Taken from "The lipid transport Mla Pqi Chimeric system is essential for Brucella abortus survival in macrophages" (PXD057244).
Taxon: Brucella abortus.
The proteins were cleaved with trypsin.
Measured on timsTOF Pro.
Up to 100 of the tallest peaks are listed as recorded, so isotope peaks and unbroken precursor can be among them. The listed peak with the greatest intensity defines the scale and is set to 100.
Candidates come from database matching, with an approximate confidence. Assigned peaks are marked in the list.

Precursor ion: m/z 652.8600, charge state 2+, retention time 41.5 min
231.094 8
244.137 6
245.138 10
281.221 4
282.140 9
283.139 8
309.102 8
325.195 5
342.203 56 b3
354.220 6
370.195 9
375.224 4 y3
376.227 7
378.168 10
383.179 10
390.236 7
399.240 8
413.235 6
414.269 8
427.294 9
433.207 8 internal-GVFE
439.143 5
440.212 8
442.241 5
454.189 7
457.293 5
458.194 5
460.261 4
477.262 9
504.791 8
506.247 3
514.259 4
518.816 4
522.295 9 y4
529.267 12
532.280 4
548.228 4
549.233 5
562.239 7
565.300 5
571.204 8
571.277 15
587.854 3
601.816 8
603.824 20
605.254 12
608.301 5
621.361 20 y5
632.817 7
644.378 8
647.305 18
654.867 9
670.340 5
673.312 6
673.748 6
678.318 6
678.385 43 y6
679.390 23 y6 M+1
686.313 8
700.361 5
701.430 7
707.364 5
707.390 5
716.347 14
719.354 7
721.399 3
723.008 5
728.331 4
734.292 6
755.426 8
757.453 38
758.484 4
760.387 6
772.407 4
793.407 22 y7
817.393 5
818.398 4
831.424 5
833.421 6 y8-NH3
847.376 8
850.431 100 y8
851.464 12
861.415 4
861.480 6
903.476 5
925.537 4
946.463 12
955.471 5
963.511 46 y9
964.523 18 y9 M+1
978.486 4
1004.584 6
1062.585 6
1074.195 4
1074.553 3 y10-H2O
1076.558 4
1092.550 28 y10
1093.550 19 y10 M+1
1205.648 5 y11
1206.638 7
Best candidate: VLEIGDGVFEVK, very high
Modified residues: none; Precursor error: +2.4 ppm; Intensity explained: 40%; Bond coverage: 9 of 11; Protein match: Chaperone protein DnaK (dnaK, Q57AD7); Protein positions: 203-214; Species: Brucella abortus; Observed mass: 1303.705 Da; Specificity: one end was not made by the enzyme; Order not shown by the fragments: E10-K12